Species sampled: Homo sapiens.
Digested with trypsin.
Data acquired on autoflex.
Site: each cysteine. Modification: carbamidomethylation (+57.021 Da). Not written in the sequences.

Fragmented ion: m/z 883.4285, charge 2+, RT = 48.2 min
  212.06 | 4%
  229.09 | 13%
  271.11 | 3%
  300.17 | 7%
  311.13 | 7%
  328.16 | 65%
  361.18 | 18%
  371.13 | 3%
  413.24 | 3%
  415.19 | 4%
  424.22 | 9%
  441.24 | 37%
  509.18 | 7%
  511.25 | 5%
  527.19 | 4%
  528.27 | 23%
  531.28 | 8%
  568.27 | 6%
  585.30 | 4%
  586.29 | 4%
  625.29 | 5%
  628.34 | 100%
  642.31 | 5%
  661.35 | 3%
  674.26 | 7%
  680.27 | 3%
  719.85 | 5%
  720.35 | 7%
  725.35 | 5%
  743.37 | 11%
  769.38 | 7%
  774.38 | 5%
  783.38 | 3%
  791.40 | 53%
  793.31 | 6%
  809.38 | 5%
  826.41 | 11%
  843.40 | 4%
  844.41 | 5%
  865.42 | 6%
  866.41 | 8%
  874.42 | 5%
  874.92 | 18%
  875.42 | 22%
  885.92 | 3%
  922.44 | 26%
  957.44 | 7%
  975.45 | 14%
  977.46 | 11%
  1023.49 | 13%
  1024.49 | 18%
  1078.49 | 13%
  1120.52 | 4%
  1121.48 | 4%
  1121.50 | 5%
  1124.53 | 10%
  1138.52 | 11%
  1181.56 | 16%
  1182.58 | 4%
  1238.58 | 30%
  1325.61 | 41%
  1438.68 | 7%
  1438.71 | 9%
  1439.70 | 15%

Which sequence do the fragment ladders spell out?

The precursor appears at m/z 883.4285 with charge 2+; its neutral mass is 1764.842 Da.

Series: y; read from: C-terminus; start: water plus a proton (19.018):
y? 361.18: +342.16 = a gap (could be R + W, in either order)
y? 531.28: +170.10 = a gap (could be A + V, or G + L/I, in either order)
y? 628.34: +97.06 = P
y? 791.40: +163.06 = Y
y? 922.44: +131.04 = M
y? 1023.49: +101.05 = T
y? 1124.53: +101.04 = T
y? 1181.56: +57.03 = G
y? 1238.58: +57.02 = G
y? 1325.61: +87.03 = S
y? 1438.71: +113.10 = L/I
From: last y ion; to: whole peptide (MH+); difference: 327.14 = an open gap

Starting from a proton (1.007), the b series reads from the N-terminus:
b2 229.09: +228.08 = a gap (could be M + P, or N + N, in either order)
b3 328.16: +99.07 = V
b4 441.24: +113.08 = L/I
b5 528.27: +87.03 = S
b6 585.30: +57.03 = G
b7 642.31: +57.01 = G
b8 743.37: +101.06 = T
b9 844.41: +101.04 = T
b10 975.45: +131.04 = M
b11 1138.52: +163.07 = Y

These steps get as far as (228.08 Da)VLSGGTTMYP(170.10 Da)(342.16 Da), leaving the gaps open. Leu and Ile weigh the same, so both are written L.

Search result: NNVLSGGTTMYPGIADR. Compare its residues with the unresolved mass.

228.08: NN, 228.086 by calculation
170.10: GI, 170.106 by calculation
342.16: ADR, 342.165 by calculation
Its calculated mass is 1764.846 Da, and the precursor gives 1764.842.

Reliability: confident
Identified fragments: y3 at 361.18, y5 at 531.28, y6 at 628.34, y7 at 791.40, y8 at 922.44, y9 at 1023.49, y10 at 1124.53, y11 at 1181.56, y12 at 1238.58, y13 at 1325.61, y14 at 1438.71, y14^2+ at 719.85, y15^2+ at 769.38, y16^2+ at 826.41, b2 at 229.09, b3 at 328.16, b4 at 441.24, b5 at 528.27, b6 at 585.30, b7 at 642.31, b8 at 743.37, b9 at 844.41, b10 at 975.45, b11 at 1138.52, y7-17 at 774.38, b2-17 at 212.06, b3-17 at 311.13, b4-17 at 424.22, b5-17 at 511.25, b6-17 at 568.27, b7-17 at 625.29, b8-18 at 725.35, b10-18 at 957.44, b11-18 at 1120.52, b11-17 at 1121.50, a3 at 300.17, a4 at 413.24, precursor-18^2+ at 874.42, precursor-17^2+ at 874.92, y14^2+ isotope at 720.35, precursor-17^2+ isotope at 875.42, y14 isotope at 1439.70